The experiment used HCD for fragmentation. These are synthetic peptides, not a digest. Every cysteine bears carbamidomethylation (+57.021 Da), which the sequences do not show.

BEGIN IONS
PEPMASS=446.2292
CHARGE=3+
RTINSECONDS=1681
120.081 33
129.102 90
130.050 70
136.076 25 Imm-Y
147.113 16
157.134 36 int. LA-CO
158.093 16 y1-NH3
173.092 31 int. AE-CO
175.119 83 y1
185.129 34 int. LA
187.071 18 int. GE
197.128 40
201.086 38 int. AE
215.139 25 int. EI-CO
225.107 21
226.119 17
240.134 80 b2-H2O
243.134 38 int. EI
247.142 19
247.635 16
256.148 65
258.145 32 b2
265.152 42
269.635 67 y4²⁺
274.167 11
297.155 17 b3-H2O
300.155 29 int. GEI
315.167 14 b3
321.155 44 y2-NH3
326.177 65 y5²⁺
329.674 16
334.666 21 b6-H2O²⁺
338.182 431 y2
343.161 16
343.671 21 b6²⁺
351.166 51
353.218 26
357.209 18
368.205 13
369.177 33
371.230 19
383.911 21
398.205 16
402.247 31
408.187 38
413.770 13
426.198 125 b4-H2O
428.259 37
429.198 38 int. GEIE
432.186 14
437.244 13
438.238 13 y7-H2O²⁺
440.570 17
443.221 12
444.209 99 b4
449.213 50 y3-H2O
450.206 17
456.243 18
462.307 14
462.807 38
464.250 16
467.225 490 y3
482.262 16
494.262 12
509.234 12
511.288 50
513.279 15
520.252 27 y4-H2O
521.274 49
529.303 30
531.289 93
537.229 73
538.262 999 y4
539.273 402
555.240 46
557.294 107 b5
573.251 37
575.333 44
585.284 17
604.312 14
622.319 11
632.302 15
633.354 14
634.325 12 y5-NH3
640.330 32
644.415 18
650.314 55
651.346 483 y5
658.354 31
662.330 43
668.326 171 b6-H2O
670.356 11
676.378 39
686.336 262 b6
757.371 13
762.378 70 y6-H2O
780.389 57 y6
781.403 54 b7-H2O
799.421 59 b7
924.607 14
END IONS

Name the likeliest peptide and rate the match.
EKGEIELAEYR [near certain, 99%]